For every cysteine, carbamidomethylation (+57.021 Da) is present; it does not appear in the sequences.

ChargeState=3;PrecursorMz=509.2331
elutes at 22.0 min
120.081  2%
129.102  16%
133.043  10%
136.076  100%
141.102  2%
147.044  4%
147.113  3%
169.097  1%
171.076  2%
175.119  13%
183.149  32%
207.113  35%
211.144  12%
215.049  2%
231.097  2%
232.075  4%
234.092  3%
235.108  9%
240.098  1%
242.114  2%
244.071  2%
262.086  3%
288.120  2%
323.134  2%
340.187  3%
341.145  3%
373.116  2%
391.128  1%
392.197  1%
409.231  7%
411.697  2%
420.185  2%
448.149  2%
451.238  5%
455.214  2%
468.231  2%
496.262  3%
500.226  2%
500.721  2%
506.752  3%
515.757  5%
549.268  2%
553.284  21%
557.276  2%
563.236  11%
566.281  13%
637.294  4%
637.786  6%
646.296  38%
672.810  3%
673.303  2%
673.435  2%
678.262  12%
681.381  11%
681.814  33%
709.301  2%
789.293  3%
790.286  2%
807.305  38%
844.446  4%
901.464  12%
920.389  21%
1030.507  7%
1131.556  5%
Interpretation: YACTEGYKGSPHR (0.99)
Elemental formula: C65H96N20O21S; Calculated mass: 1524.6780 Da; Precursor mass error: -0.3 ppm; Bonds covered: 11 of 12; From protein: Sushi domain-containing protein (A0A8C4NNZ1); Protein positions: 527-539; Taxon: Dicentrarchus labrax; Specificity: one end was not made by the enzyme; Residues whose order the peaks leave open: P11-H12
Fragment annotation: y1 (175.119) | y3 (409.231) | y4 (496.262) | y5 (553.284) | y6 (681.381) | y7 (844.446) | y8 (901.464) | y8 2+ (451.238) | y9 (1030.507) | y9 2+ (515.757) | y10 (1131.556) | y10 2+ (566.281) | y11 2+ (646.296) | y12 2+ (681.814) | b2 (235.108) | y9-H2O 2+ (506.752) | y10-H2O 2+ (557.276) | y11-H2O 2+ (637.294) | y11-NH3 2+ (637.786) | y12-H2O 2+ (672.810) | y12-NH3 2+ (673.303) | a2 (207.113) | internal TE (231.097) | internal AC (232.075) | internal CT-CO (234.092) | internal GSP (242.114) | internal CT (262.086) | internal TEG (288.120) | internal CTE-H2O (373.116) | internal CTE (391.128) | internal CTEG (448.149) | C(cam) immonium (133.043) | Y immonium (136.076)

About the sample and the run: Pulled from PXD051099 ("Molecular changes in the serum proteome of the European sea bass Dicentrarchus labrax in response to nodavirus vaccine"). The origin of the sample is Dicentrarchus labrax. The sample: material: blood serum. The proteins were cleaved with trypsin. Recorded on Orbitrap Exploris 480.